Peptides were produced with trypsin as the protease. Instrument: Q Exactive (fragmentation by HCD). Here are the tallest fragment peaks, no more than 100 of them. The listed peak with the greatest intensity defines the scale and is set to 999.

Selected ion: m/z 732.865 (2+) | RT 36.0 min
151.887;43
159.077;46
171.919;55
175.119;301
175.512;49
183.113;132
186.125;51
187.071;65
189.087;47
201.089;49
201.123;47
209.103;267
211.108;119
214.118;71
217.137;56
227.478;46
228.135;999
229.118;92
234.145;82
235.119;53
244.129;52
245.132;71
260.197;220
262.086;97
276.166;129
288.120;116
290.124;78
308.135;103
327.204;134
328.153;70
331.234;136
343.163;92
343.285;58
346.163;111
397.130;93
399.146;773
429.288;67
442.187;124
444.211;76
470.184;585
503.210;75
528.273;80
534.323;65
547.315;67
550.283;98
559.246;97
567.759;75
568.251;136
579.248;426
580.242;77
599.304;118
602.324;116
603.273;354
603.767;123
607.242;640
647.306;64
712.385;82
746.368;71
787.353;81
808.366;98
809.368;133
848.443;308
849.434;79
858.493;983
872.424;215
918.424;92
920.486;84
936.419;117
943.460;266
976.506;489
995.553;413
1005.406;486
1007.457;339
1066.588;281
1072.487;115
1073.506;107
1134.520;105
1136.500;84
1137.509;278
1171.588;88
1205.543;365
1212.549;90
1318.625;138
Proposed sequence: TC[Carbamidomethyl]HAHPTLSEAIK
Posterior probability: 99%
Modified residues: carbamidomethylation on C2; Chemical formula: C62H101N19O20S; Explained intensity: 44%; Backbone bonds with an ion: 8 of 12; Precursor neutral mass: 1463.715 Da; Order not shown by the fragments: T1-C2, P6-L8, S9-E10
Fragment assignments:
- y2, 260.197
- b2, 262.086
- internal SEA, 288.120
- y3, 331.234
- internal HAH, 346.163
- b3, 399.146
- a4, 442.187
- b4, 470.184
- y5, 547.315
- b10^2, 567.759
- a5, 579.248
- internal PTLSEA, 599.304
- y11^2, 602.324
- b11^2, 603.273
- b5, 607.242
- y8, 858.493
- b8, 918.424
- y9, 995.553
- y10, 1066.588
- b10, 1134.520
- b11, 1205.543
- b12, 1318.625